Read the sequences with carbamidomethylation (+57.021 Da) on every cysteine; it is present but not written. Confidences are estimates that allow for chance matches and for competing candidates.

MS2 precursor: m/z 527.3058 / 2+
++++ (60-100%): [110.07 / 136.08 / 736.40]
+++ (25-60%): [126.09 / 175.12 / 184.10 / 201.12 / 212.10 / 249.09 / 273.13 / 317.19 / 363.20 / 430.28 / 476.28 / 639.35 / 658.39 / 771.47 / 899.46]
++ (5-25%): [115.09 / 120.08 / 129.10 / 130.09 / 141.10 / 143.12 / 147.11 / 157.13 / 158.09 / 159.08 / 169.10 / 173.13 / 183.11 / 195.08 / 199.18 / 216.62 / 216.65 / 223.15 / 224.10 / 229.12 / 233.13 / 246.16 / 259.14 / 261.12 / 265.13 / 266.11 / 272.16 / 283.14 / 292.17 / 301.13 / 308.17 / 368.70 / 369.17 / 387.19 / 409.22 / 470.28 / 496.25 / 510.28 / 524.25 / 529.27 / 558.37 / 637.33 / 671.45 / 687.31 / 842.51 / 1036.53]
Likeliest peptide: NPALK(succ)LAAR - 99%
Precursor mass error: -0.8 ppm; Share of listed intensity explained: 24%; Cleavages seen: 8 of 8; Precursor neutral mass: 1052.597 Da; Order not shown by the fragments: none
Assignments:
y1-17	158.09
y1	175.12
b2-17	195.08
b2	212.10
y2	246.16
b3-18	265.13
b3-17	266.11
b3	283.14
y3	317.19
y4	430.28
y8^2	470.28
y5	658.39
y6	771.47
y7	842.51

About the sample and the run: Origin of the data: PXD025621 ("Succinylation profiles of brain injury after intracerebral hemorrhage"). Sample organism: Mus musculus. Conditions of this sample: strain: C57BL/6; material: brain tissue; treatment: sham (saline injection); time: 3 days after surgery; extract: succinyllysine-enriched peptides. Peptides were generated by digestion with trypsin. MS/MS on Q Exactive HF, fragmentation by HCD.